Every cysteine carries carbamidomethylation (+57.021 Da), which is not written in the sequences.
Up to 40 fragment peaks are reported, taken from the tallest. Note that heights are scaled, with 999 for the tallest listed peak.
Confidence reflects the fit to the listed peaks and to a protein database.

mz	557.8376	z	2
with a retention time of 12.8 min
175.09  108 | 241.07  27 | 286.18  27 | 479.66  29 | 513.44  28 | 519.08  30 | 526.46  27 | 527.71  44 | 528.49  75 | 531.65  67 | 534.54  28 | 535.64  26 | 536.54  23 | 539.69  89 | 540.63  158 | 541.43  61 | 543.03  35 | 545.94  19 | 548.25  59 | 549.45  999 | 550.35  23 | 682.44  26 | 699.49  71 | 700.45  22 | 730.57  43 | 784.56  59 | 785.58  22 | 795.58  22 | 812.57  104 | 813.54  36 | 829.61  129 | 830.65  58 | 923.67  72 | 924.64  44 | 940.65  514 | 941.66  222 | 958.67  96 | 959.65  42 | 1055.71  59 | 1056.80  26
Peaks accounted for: y1 +R (175.09), y6 (730.57), y7 +V (829.61), y8 +E (958.67), b6 (699.49), b7 +I (812.57), b8 +K (940.65), y4-NH3 (513.44), b6-NH3 (682.44), b7-NH3 (795.58), b8-NH3 (923.67), a7 (784.56), b6 isotope (700.45), b7 isotope (813.54), y7 isotope (830.65), b8-NH3 isotope (924.64), y8 isotope (959.65)
Peptide: REVSLNIKR
Conf.: 0.99
Next best: nothing close
Intensity explained: 40% | From protein: Small ribosomal subunit protein uS13 (rpsM, P20282) | Location: 71-79 | Protein's organism: Bacillus subtilis | Precursor neutral mass: 1113.661 Da | Residues the ladder does not order: S4-N6

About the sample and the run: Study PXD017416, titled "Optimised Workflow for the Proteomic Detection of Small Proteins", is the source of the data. The sample is from Bacillus subtilis subsp. subtilis str. 168. Sample conditions: strain: 168 trp+; material: cells (intracellular proteins); extract: Arg-C digest; method: LTQ Orbitrap Elite, CID. Fragmentation = CID. The fragment scans are low resolution (about ±0.5 m/z).